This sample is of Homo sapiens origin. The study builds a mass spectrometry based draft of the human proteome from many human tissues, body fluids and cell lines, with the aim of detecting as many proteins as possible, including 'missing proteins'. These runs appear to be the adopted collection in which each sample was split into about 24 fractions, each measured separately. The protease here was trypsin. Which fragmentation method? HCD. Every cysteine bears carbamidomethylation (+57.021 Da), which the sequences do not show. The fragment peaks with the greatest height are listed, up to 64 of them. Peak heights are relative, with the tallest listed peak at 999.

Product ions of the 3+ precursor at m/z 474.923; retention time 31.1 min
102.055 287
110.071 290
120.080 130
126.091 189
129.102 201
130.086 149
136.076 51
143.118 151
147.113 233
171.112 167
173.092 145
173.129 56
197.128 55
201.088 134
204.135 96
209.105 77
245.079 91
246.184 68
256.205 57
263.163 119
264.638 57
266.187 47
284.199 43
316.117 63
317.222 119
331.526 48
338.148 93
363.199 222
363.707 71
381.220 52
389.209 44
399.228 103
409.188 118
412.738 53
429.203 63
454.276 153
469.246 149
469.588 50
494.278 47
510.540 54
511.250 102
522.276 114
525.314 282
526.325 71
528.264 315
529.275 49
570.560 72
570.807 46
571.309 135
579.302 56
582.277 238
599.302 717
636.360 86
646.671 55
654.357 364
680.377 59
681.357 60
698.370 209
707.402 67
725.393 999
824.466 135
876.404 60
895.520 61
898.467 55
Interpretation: [+42.0106]-KLDEAVAEAHLGK (secure, 99%)
PTMs: acetylation on the N-terminus | Calculated mass: 1421.7514 Da | Protein match: Adenosylhomocysteinase (AHCY, P23526) | Taxon: Homo sapiens
Assignments:
147.113 y1
204.135 y2
317.222 y3
454.276 y4
525.314 y5
263.163 y5^2
654.357 y6
725.393 y7
363.199 y7^2
824.466 y8
412.738 y8^2
171.112 b1
284.199 b2
399.228 b3
528.264 b4
264.638 b4^2
599.302 b5
698.370 b6
898.467 b8
129.102 y1-H2O
130.086 y1-NH3
266.187 b2-H2O
381.220 b3-H2O
582.277 b5-NH3
681.357 b6-NH3
143.118 a1
256.205 a2
571.309 a5
469.246 precursor-NH3^3
173.092 int(EA-CO)
201.088 int(EA)
209.105 int(AH)
245.079 int(DE)
316.117 int(DEA)
338.148 int(EAH)
102.055 imm E
110.071 imm H